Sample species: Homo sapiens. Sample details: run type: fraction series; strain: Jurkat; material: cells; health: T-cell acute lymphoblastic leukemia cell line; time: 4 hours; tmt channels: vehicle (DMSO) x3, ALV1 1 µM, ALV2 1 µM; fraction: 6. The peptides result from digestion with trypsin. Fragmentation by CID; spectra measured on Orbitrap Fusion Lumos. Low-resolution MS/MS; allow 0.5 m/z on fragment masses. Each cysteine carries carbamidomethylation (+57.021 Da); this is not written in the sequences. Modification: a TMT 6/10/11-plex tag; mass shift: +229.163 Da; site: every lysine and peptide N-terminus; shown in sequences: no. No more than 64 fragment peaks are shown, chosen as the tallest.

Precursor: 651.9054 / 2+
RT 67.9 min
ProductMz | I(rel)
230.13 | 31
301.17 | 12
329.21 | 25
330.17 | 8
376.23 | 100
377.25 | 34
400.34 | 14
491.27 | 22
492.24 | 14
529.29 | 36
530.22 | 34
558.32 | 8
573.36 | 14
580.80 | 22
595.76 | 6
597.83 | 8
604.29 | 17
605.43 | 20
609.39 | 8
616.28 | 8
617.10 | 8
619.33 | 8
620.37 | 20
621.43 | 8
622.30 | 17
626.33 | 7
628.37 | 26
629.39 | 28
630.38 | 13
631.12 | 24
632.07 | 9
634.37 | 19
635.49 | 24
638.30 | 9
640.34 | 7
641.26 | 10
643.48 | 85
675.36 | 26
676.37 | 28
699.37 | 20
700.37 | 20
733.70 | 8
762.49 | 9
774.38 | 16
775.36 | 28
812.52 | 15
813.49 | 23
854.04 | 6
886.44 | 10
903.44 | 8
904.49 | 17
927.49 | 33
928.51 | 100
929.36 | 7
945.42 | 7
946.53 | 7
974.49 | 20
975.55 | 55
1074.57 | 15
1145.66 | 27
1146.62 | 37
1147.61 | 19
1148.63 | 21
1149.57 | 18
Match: VAEVALDK (confidence 99%)
Theoretical neutral mass: 1301.7960 Da
Precursor mass error: +0.2 ppm
Intensity explained: 32%
Taxon: Homo sapiens
Residues whose order the peaks leave open: none
Peak identities:
376.23 → y1
529.29 → b3
377.25 → y1 isotope
927.49 → b7
628.37 → b4
675.36 → y4
329.21 → b1
491.27 → y2
699.37 → b5
974.49 → y7
604.29 → y3
774.38 → y5
812.52 → b6
400.34 → b2
301.17 → a1
886.44 → y6-NH3
903.44 → y6